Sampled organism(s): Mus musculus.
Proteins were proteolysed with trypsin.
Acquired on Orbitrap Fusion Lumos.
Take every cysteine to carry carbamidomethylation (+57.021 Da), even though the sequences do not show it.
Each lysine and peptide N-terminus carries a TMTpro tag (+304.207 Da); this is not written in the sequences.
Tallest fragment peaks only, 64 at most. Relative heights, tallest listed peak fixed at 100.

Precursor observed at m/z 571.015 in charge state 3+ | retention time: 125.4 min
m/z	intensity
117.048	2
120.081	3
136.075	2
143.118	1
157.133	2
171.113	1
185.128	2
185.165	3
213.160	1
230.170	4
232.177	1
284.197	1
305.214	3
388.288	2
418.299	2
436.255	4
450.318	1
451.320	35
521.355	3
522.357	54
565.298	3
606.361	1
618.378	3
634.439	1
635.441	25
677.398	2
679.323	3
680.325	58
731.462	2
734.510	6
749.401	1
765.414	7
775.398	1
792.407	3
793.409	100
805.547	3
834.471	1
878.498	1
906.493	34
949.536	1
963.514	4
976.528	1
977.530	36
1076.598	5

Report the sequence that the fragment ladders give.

Precursor: m/z 571.015; charge: 3+; neutral mass: 1710.023 Da.

y ions in order from the C-terminus, measured from water plus a proton (19.018):
y1 451.320: +432.302 = K(+304.21)
y2 522.357: +71.037 = A
y3 635.441: +113.084 = L/I
y4 734.510: +99.069 = V
y5 805.547: +71.037 = A
Spacing between the final y ion and MH+: 905.48 = a stretch that the mass alone does not identify

The b-ion series, read from the N-terminus, with a start of 1.007 (one proton):
b1 436.255: +435.248 = M with the terminal +304.21
b2 565.298: +129.043 = E
b3 680.325: +115.027 = D
b4 793.409: +113.084 = L/I
b5 906.493: +113.084 = L/I
b6 977.530: +71.037 = A
b7 1076.598: +99.068 = V
Remainder from the last b ion to MH+ minus water: 616.42 = a stretch that the mass alone does not identify

The assignment is MEDILAVLAK, and calculation gives its mass as 1710.025 Da. These steps cannot tell L from I.

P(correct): 0.99
Annotation: 143.118 -> int. AV-CO; 157.133 -> int. LA-CO; 171.113 -> int. AV; 185.128 -> int. LA; 185.165 -> int. VL-CO; 213.160 -> int. VL; 284.197 -> int. LAV; 305.214 -> cleaved tag; 436.255 -> b1; 451.320 -> y1; 522.357 -> y2; 565.298 -> b2; 635.441 -> y3; 680.325 -> b3; 734.510 -> y4; 765.414 -> a4; 775.398 -> b4-H2O; 793.409 -> b4; 805.547 -> y5; 878.498 -> a5; 906.493 -> b5; 949.536 -> a6; 977.530 -> b6; 1076.598 -> b7